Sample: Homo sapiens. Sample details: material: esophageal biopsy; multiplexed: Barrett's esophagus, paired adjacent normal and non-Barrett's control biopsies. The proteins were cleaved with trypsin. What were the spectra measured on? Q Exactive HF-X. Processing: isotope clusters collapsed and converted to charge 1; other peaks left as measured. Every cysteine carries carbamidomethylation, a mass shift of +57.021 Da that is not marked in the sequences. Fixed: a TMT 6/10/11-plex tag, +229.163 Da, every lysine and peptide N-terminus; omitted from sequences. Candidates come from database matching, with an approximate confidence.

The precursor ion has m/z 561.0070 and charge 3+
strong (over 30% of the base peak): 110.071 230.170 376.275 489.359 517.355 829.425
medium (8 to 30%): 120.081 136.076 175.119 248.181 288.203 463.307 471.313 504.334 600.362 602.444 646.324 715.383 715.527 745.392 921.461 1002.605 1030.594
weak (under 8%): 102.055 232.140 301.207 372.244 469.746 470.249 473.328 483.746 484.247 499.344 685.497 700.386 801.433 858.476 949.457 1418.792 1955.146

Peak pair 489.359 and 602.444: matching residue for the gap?
The difference is 113.085, which corresponds to leucine or isoleucine (L/I), residue mass 113.084.

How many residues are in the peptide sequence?
Length: 11 residues.

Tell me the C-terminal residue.
Lysine (K)

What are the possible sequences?
1. AAVEDNHLLIK	secure

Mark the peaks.
| m/z | ion |
|---|---|
| 102.06 | Imm-E |
| 110.07 | Imm-H |
| 230.17 | tag ion |
| 301.21 | b1 |
| 372.24 | b2 |
| 376.28 | y1 |
| 471.31 | b3 |
| 483.75 | b7^2 |
| 484.25 | b7^2+i |
| 489.36 | y2 |
| 602.44 | y3 |
| 715.38 | b5 |
| 715.53 | y4 |
| 801.43 | a6 |
| 829.43 | b6 |
| 949.46 | b7-NH3 |